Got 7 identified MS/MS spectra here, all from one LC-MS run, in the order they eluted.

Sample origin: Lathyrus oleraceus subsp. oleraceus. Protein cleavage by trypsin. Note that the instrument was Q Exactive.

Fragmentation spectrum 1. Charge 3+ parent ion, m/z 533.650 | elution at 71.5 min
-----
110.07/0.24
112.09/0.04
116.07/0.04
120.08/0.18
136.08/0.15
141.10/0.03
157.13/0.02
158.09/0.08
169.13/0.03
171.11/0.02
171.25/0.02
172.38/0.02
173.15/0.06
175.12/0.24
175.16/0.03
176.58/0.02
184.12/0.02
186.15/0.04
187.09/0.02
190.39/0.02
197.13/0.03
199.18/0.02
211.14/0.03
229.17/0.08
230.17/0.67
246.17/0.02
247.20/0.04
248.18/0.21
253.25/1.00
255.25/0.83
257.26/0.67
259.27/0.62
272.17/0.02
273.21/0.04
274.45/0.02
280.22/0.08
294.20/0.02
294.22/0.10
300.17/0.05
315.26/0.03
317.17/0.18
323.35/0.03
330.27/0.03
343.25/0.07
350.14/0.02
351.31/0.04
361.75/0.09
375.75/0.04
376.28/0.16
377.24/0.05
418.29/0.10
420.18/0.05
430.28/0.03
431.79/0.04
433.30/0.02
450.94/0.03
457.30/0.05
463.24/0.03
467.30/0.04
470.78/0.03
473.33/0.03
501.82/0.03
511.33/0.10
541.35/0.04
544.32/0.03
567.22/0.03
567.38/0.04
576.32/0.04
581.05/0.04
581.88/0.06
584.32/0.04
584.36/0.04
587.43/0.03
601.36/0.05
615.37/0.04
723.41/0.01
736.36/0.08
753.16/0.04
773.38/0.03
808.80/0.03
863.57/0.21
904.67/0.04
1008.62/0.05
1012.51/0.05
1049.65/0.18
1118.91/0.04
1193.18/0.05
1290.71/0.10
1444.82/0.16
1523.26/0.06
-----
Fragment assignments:
  175.12 y1+
  736.36 y5+
  1012.51 y7+
  587.43 b1+
  294.22 b1++
  375.75 b2++
  863.57 b3+
  1049.65 b4+
  581.88 b5++
  158.09 y1-NH3+
  420.18 y3-NH3+
  112.09 immonium R-NH3
  136.08 immonium Y
  230.17 tag ion
Peptide: [+229.1629]-K[+229.1629]YLWILC[+45.9877]R (prob. 90%)

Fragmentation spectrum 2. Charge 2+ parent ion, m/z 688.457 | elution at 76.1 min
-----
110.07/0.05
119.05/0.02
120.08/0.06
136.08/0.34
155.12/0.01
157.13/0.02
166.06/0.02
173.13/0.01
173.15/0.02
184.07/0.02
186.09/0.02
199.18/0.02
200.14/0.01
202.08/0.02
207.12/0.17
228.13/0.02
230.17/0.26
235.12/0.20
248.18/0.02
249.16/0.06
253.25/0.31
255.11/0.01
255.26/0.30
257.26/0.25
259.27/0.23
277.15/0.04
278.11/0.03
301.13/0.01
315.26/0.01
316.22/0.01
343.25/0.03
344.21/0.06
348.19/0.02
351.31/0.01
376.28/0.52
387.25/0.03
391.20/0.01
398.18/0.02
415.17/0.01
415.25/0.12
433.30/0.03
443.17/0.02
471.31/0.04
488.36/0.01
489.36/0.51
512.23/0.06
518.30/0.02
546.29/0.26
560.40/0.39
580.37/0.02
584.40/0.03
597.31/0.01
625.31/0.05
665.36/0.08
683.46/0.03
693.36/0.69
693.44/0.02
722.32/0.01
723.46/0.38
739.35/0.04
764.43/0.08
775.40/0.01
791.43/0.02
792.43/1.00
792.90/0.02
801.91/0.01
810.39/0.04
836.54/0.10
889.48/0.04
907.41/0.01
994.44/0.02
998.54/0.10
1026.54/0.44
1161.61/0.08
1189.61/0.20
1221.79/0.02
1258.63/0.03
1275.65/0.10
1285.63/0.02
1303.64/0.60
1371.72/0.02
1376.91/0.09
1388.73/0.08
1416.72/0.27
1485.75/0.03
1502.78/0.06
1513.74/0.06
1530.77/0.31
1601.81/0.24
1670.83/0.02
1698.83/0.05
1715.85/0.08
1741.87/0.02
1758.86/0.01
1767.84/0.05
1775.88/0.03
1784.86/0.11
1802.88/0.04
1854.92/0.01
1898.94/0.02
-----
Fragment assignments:
  376.28 y1+
  433.30 y2+
  580.37 y3+
  693.44 y4+
  343.25 b1+
  471.31 b2+
  584.40 b3+
  683.46 b4+
  315.26 a1+
  120.08 immonium F
  230.17 tag ion
Peptide: [TMT6plex]-LQLVLFGK[TMT6plex] (prob. 90%)
Probably mixed in: [TMT6plex]-NAMFVPHYNLNANSIIYALK[TMT6plex], 4+, precursor 688.63. Ions: b2+ 415.25, y2+ 489.36, b3+ 546.29, y3+ 560.40, b4+ 693.36, y4+ 723.46, b5+ 792.43, y5+ 836.54, b6+ 889.48, b7+ 1026.54, b8+ 1189.61, b9+ 1303.64, b11+ 1530.77, b12+ 1601.81, b13+ 1715.85, b14+ 1802.88

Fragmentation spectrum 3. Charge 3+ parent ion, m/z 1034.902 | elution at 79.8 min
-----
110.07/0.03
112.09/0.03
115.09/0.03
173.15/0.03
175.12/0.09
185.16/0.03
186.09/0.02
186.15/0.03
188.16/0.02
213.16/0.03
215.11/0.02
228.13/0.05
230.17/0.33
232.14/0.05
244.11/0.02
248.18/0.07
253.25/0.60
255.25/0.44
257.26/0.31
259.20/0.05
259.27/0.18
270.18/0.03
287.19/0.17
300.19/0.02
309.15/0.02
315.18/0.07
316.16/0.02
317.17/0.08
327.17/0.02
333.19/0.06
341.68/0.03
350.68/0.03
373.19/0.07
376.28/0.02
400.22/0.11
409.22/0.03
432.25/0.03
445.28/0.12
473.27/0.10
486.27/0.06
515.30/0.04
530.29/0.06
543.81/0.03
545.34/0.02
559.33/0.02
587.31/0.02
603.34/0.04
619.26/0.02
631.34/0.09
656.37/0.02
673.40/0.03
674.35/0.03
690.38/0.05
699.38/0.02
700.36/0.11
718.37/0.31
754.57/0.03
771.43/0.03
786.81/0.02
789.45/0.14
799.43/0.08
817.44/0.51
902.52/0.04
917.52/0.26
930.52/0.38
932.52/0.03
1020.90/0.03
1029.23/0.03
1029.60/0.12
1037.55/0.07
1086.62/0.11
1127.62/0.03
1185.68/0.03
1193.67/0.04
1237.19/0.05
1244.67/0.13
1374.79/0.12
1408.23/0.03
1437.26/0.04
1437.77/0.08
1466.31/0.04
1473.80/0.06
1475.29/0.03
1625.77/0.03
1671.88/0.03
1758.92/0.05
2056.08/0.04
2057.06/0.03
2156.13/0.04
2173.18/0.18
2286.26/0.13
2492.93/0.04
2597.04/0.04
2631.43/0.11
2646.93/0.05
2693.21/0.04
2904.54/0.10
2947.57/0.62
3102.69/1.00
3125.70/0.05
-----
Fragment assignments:
  175.12 y1+
  232.14 y2+
  333.19 y3+
  432.25 y4+
  545.34 y5+
  673.40 y6+
  917.52 y8+
  1374.79 y12+
  1037.55 y20++
  2173.18 y21+
  2286.26 y22+
  287.19 b1+
  473.27 b2+
  530.29 b3+
  631.34 b4+
  718.37 b5+
  817.44 b6+
  930.52 b7+
  1029.60 b8+
  1086.62 b9+
  1185.68 b10+
  215.11 y2-NH3+
  315.18 y3-H2O+
  316.16 y3-NH3+
  656.37 y6-NH3+
  1244.67 y11-NH3+
  1671.88 y15-NH3+
  1758.92 y16-NH3+
  2056.08 y20-H2O+
  2057.06 y20-NH3+
  2156.13 y21-NH3+
  700.36 b5-H2O+
  799.43 b6-H2O+
  259.20 a1+
  445.28 a2+
  603.34 a4+
  690.38 a5+
  789.45 a6+
  902.52 a7+
  1029.23 prec-NH3+++
  3102.69 prec+
  228.13 internal-GVA
  270.18 internal-IVG
  300.19 internal-SVI
  373.19 internal-PFQ
  486.27 internal-PFQL
  112.09 immonium R-NH3
  230.17 tag ion
Peptide: [TMT6plex]-GWGTSVIVGVAASGQEISTRPFQLVTGR (prob. 99%)

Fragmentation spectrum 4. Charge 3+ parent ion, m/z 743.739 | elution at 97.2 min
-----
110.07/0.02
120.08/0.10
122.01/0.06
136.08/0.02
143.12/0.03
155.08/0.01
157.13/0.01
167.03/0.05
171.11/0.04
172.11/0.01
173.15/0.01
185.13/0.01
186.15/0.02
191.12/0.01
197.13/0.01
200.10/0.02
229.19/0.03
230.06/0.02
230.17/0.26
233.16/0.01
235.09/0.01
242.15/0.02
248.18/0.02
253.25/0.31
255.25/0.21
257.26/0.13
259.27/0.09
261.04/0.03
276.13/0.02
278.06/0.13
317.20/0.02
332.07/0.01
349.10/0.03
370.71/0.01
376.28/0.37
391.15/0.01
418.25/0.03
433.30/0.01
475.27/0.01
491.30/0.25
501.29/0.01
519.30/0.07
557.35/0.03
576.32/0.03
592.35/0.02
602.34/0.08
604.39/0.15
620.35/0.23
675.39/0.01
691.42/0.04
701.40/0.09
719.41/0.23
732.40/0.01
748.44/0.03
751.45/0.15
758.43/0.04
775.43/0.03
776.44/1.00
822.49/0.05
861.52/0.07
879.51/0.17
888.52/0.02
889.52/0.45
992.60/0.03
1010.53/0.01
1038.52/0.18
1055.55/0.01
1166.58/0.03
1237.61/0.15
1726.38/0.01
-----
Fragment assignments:
  376.28 y1+
  491.30 y2+
  604.39 y3+
  751.45 y4+
  822.49 y5+
  879.51 y6+
  992.60 y7+
  317.20 b1+
  418.25 b2+
  519.30 b3+
  620.35 b4+
  719.41 b5+
  776.44 b6+
  889.52 b7+
  1038.52 b8+
  1166.58 b9+
  1237.61 b10+
  501.29 b3-H2O+
  602.34 b4-H2O+
  701.40 b5-H2O+
  758.43 b6-H2O+
  592.35 a4+
  691.42 a5+
  748.44 a6+
  861.52 a7+
  1010.53 a8+
  143.12 internal-GL-CO
  157.13 internal-AL-CO
  171.11 internal-GL
  172.11 internal-QA-CO
  185.13 internal-AL
  200.10 internal-QA
  242.15 internal-ALG
  276.13 internal-GAF
  278.06 internal-C[+45.9877]Q
  349.10 internal-C[+45.9877]QA
  391.15 internal-LC[+45.9877]Q
  120.08 immonium F
  230.17 tag ion
Peptide: [+229.1629]-STTTVGLC[+45.9877]QALGAFLDK[+229.1629] (prob. 90%)

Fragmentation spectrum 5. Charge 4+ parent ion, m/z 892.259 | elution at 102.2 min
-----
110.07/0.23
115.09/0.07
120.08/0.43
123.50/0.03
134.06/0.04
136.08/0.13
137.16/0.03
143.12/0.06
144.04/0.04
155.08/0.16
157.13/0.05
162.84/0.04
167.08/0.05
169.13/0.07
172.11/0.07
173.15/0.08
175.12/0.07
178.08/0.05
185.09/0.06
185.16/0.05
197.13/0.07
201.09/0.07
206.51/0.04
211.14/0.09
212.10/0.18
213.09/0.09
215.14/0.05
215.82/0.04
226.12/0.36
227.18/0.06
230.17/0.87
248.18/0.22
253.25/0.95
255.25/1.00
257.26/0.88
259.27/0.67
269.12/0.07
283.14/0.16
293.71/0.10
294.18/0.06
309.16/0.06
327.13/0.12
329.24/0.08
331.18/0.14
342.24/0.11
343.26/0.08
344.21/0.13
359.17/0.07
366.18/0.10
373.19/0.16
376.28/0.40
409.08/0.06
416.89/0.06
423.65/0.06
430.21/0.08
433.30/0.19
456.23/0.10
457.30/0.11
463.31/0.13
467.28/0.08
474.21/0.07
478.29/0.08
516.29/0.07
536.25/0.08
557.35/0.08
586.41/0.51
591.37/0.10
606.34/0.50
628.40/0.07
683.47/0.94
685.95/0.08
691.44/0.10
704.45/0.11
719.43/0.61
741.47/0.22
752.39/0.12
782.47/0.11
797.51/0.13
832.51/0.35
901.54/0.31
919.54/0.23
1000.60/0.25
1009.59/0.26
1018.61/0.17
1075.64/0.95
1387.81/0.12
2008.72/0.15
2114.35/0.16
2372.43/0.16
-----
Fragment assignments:
  376.28 y1+
  586.41 y3+
  293.71 y3++
  683.47 y4+
  342.24 y4++
  797.51 y5+
  1009.59 y7+
  478.29 b2+
  606.34 b3+
  719.43 b4+
  832.51 b5+
  919.54 b6+
  1018.61 b7+
  1075.64 b8+
  901.54 b6-H2O+
  1000.60 b7-H2O+
  691.44 a4+
  283.14 internal-GPQ
  309.16 internal-NPP
  327.13 internal-PDN
  373.19 internal-PQF
  430.21 internal-GPQF
  120.08 immonium F
  230.17 tag ion
Peptide: [TMT6plex]-FTQILSVGIGGSALGPQFVAEALAPDNPPLK[TMT6plex] (prob. 90%)

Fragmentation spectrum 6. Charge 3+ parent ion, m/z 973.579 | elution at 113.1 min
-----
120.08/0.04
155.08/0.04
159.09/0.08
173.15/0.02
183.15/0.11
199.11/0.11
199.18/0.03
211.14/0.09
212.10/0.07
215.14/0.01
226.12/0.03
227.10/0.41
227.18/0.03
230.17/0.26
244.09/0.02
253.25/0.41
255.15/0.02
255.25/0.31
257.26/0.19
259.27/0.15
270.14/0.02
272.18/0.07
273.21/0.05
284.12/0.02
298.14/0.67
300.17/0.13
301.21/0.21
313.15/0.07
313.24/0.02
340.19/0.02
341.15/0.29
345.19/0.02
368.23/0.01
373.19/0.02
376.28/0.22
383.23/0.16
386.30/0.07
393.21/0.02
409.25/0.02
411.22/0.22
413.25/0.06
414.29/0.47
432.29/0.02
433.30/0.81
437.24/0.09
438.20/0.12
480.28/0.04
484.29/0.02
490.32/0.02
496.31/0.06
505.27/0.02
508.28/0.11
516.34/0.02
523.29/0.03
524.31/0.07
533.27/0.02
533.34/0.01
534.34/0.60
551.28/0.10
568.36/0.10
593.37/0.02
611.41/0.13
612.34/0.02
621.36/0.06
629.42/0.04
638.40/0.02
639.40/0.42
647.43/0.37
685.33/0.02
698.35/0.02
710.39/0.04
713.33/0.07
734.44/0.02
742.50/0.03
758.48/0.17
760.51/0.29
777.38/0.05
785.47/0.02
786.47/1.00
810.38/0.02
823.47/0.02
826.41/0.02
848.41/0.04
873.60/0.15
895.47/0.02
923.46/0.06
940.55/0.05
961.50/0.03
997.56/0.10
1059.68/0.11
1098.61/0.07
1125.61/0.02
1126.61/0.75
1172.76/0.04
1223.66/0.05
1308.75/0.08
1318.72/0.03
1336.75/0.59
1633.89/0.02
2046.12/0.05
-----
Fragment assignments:
  376.28 y1+
  433.30 y2+
  534.34 y3+
  647.43 y4+
  760.51 y5+
  873.60 y6+
  1059.68 y7+
  1172.76 y8+
  301.21 b1+
  414.29 b2+
  568.36 b4+
  639.40 b5+
  786.47 b6+
  940.55 b8+
  997.56 b9+
  1126.61 b10+
  1223.66 b11+
  1336.75 b12+
  1633.89 b15+
  2046.12 b18+
  516.34 y3-H2O+
  629.42 y4-H2O+
  742.50 y5-H2O+
  1318.72 b12-H2O+
  273.21 a1+
  386.30 a2+
  611.41 a5+
  758.48 a6+
  1098.61 a10+
  1308.75 a12+
  155.08 internal-PG
  183.15 internal-LP-CO
  199.11 internal-EP-CO
  199.18 internal-IL-CO
  211.14 internal-LP
  212.10 internal-PGG
  215.14 internal-LT
  226.12 internal-PGA
  227.10 internal-EP
  227.18 internal-IL
  244.09 internal-GGE
  272.18 internal-LW-CO
  284.12 internal-GEP
  298.14 internal-PEA
  300.17 internal-LW
  340.19 internal-EPL
  341.15 internal-PGGE
  373.19 internal-PGAF
  411.22 internal-LPEA
  413.25 internal-ILW
  437.24 internal-EPLP
  438.20 internal-PGGEP
  484.29 internal-AILW
  508.28 internal-PLPEA
  524.31 internal-PEAIL
  551.28 internal-PGGEPL
  621.36 internal-PLPEAI
  710.39 internal-PEAILW
  120.08 immonium F
  159.09 immonium W
  230.17 tag ion
Peptide: [TMT6plex]-ALPGAFPGGEPLPEAILWLLLTGK[TMT6plex] (prob. 99%)

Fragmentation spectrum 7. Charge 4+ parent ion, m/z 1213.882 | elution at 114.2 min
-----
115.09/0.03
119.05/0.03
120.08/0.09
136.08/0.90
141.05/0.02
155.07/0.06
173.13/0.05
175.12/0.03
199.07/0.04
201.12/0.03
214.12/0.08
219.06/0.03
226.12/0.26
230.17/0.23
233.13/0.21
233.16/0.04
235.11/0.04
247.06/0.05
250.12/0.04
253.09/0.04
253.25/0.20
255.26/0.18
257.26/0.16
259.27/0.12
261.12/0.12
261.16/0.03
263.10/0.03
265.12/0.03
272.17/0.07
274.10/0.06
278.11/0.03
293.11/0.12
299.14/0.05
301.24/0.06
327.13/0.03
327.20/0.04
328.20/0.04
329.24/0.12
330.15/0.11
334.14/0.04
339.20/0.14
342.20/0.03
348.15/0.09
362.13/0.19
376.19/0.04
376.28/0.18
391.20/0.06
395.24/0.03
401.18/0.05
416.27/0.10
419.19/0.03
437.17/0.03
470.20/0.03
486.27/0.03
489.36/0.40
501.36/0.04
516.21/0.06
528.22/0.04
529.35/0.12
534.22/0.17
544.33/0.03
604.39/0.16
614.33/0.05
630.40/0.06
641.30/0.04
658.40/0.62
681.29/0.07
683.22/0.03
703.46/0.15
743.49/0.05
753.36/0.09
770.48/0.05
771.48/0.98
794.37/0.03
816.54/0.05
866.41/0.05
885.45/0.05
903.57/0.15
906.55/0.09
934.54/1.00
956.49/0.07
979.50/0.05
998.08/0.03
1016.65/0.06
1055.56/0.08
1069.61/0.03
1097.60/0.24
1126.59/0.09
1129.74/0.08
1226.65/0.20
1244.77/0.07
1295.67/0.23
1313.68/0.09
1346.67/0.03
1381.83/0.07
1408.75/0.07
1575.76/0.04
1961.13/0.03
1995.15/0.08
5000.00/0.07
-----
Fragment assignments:
  376.28 y1+
  489.36 y2+
  604.39 y3+
  703.46 y4+
  816.54 y5+
  903.57 y6+
  1016.65 y7+
  1129.74 y8+
  1244.77 y9+
  1381.83 y10+
  1995.15 y15+
  998.08 y15++
  329.24 b1+
  416.27 b2+
  529.35 b3+
  658.40 b4+
  771.48 b5+
  934.54 b6+
  1097.60 b7+
  1226.65 b8+
  1313.68 b9+
  1575.76 b11+
  1295.67 b9-H2O+
  1408.75 b10-H2O+
  301.24 a1+
  501.36 a3+
  630.40 a4+
  743.49 a5+
  906.55 a6+
  1069.61 a7+
  173.13 internal-SL-CO
  201.12 internal-SL
  214.12 internal-VN
  219.06 internal-C[+45.9877]P-CO
  226.12 internal-PQ
  233.13 internal-PY-CO
  233.16 internal-FI-CO
  235.11 internal-DF-CO
  247.06 internal-C[+45.9877]P
  250.12 internal-NY-CO
  253.09 internal-HD
  261.12 internal-PY
  261.16 internal-FI
  263.10 internal-DF
  265.12 internal-YE-CO
  274.10 internal-SAD
  278.11 internal-NY
  293.11 internal-YE
  299.14 internal-YY-CO
  327.13 internal-YY
  327.20 internal-IVN
  330.15 internal-PYS-H2O
  334.14 internal-ADF
  339.20 internal-LPQ
  342.20 internal-DLL
  348.15 internal-PYS
  376.19 internal-DFI
  391.20 internal-NYL
  419.19 internal-PYSA
  437.17 internal-YSAD
  486.27 internal-PQIF
  528.22 internal-FQHD
  534.22 internal-PYSAD
  614.33 internal-PQIFQ
  681.29 internal-PYSADF
  120.08 immonium F
  136.08 immonium Y
  230.17 tag ion
Peptide: [+229.1629]-VSLELYYESLC[+45.9877]PYSADFIVNYLPQIFQHDLLSIVDLK[+229.1629] (prob. 90%)